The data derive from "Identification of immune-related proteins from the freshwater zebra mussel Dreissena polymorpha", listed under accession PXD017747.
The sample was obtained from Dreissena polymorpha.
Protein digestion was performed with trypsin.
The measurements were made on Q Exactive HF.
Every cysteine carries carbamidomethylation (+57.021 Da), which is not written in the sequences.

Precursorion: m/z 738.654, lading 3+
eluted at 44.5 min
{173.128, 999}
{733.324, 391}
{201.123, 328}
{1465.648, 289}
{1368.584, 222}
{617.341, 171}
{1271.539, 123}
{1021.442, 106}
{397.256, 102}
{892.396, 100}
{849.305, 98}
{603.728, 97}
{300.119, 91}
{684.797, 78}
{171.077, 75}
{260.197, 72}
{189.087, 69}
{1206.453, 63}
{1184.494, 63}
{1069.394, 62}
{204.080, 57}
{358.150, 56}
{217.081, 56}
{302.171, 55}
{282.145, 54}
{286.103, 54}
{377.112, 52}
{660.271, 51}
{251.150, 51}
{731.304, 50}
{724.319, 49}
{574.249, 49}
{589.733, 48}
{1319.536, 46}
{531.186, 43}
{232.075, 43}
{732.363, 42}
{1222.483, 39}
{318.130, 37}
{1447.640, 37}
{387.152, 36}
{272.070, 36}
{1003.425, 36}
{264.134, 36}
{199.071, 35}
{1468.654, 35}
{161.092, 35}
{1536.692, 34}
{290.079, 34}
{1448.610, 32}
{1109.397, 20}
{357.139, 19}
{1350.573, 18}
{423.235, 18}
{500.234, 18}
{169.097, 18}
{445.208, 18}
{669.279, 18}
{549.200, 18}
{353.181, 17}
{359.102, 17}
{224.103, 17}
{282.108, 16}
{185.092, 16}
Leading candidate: TVTSECAPPSYECDGYHLK
Confidence: 0.99
Mods: only the fixed ones | Theoretical neutral mass: 2212.9405 Da | Explained intensity: 86% | Bond coverage: 13 of 18 | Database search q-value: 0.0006 | Observed mass: 2212.940 Da | Order not shown by the fragments: T1-V2, S4-C6, G15-Y16, L18-K19
Fragment matches: 161.092 int TS-28, 169.097 int AP, 171.077 int TS-18, 173.128 a2, 185.092 int PS, 189.087 int TS, 199.071 int SE-18, 201.123 b2, 204.080 int CA-28, 217.081 int SE, 232.075 int CA, 251.150 int HL, 260.197 y2, 264.134 int PPS-18, 272.070 int EC-18, 282.145 int PPS, 290.079 int EC, 300.119 int TSE-18, 302.171 b3, 318.130 int TSE, 353.181 int APPS, 358.150 int GYH, 359.102 int SEC-18, 377.112 int SEC, 397.256 y3, 445.208 int PPSY, 500.234 b5-18, 574.249 int PPSYE, 617.341 y5, 660.271 b6-18, 684.797 y11(2+), 724.319 y12-18(2+), 731.304 b7-18, 732.363 y6, 733.324 y12(2+), 892.396 y7, 1003.425 y8-18, 1021.442 y8, 1184.494 y9, 1271.539 y10, 1350.573 y11-18, 1368.584 y11, 1447.640 y12-18, 1448.610 y12-17, 1465.648 y12, 1536.692 y13